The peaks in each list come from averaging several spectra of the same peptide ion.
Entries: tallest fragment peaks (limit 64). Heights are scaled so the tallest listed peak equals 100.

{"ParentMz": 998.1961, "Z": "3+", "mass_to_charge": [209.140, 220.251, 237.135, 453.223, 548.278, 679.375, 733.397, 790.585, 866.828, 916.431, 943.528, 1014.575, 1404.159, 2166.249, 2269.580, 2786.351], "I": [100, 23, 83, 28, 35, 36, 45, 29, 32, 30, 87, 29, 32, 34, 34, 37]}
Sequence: HVDTILLENGTLNLTDQTAPLPFKADR (weak)
Labelled peaks:
a2: 209.140
y8: 943.528
b2: 237.135
y6: 733.397
b6: 679.375
b5-H2O: 548.278
y9: 1014.575

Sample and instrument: The sample analysed here came from Escherichia coli. These are HCD spectra.